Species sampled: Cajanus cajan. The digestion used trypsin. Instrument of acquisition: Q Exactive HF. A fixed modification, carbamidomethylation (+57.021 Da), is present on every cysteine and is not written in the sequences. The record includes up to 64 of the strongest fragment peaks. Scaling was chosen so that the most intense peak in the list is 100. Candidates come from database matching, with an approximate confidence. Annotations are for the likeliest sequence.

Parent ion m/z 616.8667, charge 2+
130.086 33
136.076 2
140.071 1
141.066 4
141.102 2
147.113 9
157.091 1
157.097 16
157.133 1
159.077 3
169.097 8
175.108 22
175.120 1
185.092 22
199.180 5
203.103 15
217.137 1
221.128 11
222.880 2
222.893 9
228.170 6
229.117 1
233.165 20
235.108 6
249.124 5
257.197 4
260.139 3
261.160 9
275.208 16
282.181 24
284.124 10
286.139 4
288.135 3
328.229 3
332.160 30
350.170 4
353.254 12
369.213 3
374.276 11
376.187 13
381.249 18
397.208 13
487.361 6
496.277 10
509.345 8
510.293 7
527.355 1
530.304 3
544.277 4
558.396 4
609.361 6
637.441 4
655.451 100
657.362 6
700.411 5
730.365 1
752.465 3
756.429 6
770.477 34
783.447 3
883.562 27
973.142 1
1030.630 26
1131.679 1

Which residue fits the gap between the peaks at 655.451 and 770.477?
Spacing 115.026 -> aspartate (D), residue mass 115.027.

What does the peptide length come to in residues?
Number of residues: 11.

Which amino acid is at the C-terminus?
That is lysine (K).

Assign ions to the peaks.
655.45 y6
770.48 y7
130.09 y1-NH3
332.16 b3-H2O
883.56 y8
1030.63 y9
282.18 internal PAL
185.09 b2-H2O
175.11 a2
233.17 internal FL-CO
381.25 internal PALV
275.21 y2
203.10 b2
397.21 internal LDPA
376.19 internal FLD
221.13 internal TF-CO
374.28 y3
284.12 internal DPA
261.16 internal FL
147.11 y1
169.10 internal PA
509.35 internal PALVK
487.36 y4
228.17 internal VK
249.12 internal TF
350.17 b3
558.40 y5
257.20 y2-H2O
328.23 y6++
752.47 y7-H2O
141.10 internal PA-CO
1131.68 y10
229.12 internal LD

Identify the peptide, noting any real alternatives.
TTFLDPALVKK (0.99)

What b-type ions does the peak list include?
b2 and b3.

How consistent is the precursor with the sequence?
Using the theoretical m/z of 616.8661, one obtains an error of +1.0 ppm.

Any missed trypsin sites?
The number of missed sites is 1: after K10.